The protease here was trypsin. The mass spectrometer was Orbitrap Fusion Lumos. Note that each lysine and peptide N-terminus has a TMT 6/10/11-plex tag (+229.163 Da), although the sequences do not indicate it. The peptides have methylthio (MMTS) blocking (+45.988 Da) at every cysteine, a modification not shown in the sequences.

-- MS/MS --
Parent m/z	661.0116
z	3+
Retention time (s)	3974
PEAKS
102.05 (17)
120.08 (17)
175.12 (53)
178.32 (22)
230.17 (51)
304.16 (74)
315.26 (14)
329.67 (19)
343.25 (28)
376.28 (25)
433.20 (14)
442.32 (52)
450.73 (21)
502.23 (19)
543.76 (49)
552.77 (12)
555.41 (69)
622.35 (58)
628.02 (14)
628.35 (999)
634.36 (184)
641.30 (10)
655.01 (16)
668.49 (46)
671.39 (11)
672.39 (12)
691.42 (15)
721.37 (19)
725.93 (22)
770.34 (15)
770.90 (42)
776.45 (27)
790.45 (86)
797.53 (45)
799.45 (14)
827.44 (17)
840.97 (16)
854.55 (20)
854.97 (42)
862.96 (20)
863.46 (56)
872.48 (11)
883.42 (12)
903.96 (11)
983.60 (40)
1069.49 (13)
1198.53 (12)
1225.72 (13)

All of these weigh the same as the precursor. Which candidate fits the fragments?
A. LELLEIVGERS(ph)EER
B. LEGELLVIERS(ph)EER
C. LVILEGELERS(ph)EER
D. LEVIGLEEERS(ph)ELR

Option C: LVILEGELERS(ph)EER. Matched fragment ions of the b and y series: 7 for A, 8 for B, 13 for C and 5 for D.

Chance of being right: 99%
Fragment annotation: 628.35: prec-H3PO4+++ | 790.45: b12-H3PO4++ | 304.16: y2 | 555.41: b3 | 175.12: y1 | 442.32: b2 | 230.17: whole tag | 543.76: y9-H3PO4++ | 668.49: b4 | 797.53: b5 | 854.97: b13-H3PO4++ | 770.90: y13-H3PO4++ | 983.60: b7 | 343.25: b1 | 725.93: b11-H3PO4++ | 450.73: y7-H3PO4++ | 854.55: b6 | 329.67: y5-H3PO4++ | 721.37: y12-H3PO4++ | 502.23: y4-H3PO4 | 102.05: Imm-E | 655.01: prec-H2O+++ | 691.42: b10++ | 315.26: a1 | 433.20: y3 | 1225.72: b9 | 903.96: b13++